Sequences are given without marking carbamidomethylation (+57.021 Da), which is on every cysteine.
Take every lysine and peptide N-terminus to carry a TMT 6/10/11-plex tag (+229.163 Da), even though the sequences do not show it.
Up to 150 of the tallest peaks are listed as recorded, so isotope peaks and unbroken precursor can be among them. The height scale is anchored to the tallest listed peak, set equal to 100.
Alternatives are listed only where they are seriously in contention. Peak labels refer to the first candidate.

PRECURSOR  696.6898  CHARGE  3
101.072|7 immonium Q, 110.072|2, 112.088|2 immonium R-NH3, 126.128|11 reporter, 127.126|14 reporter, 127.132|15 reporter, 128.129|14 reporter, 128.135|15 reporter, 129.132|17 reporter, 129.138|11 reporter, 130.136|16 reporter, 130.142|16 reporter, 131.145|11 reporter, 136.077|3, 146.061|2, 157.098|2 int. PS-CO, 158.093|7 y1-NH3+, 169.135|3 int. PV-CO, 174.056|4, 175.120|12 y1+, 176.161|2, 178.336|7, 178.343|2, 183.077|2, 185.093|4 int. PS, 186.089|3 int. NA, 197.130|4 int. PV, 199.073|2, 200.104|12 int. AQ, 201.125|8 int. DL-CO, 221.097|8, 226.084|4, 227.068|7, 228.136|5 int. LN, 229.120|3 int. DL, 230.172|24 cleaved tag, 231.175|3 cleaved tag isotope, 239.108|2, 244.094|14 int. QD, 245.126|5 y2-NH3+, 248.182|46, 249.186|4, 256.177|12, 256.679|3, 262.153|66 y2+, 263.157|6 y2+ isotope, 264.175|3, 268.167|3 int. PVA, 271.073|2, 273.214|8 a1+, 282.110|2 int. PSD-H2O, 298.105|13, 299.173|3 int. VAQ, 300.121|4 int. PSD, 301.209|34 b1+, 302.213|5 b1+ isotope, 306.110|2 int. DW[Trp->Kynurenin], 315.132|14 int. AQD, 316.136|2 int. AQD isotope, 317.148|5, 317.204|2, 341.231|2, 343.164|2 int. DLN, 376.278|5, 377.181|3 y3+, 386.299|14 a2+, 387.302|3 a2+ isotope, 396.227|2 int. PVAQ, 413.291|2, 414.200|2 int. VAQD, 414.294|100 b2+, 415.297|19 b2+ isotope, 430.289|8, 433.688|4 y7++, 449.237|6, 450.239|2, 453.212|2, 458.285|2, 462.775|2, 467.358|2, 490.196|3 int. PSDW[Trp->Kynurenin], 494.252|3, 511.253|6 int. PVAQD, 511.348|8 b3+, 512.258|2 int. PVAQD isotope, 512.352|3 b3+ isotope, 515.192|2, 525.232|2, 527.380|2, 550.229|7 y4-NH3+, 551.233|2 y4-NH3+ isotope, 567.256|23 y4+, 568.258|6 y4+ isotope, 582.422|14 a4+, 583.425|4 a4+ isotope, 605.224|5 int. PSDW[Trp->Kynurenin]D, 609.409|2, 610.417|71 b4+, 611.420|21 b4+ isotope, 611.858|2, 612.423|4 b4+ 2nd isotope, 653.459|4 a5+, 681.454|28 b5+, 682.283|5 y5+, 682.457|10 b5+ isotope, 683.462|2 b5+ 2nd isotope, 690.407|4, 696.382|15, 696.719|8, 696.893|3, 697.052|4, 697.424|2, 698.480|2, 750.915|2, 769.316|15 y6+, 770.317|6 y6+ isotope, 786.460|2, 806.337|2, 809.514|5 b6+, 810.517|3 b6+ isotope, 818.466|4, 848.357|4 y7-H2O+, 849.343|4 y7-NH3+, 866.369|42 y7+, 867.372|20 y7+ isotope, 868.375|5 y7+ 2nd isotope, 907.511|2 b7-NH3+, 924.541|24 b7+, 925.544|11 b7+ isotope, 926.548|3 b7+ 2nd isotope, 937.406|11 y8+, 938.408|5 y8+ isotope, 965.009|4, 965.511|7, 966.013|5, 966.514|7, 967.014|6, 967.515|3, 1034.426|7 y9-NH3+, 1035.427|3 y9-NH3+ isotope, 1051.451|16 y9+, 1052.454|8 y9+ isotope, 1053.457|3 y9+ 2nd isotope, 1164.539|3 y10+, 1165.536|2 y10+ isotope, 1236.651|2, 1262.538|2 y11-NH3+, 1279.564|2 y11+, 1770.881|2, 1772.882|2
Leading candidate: AIPVAQDLNAPSDW[Trp->Kynurenin]DSR [0.90]
Mods: oxidation to kynurenine on W14; Chemical formula: C87[13C]4H143N24[15N]O31; Calculated monoisotopic mass: 2087.0486 Da; Explained intensity: 79%; Bonds covered: 16 of 16; From protein: Osteopontin (SPP1, P10451); Location: 204-220; Precursor neutral mass: 2087.048 Da; Residues the ladder does not order: none

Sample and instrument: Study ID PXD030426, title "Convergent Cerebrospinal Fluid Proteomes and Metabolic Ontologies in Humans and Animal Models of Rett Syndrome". The study's record names Homo sapiens and Rattus norvegicus. The digesting enzyme was trypsin. These are HCD spectra acquired on Orbitrap Fusion Lumos.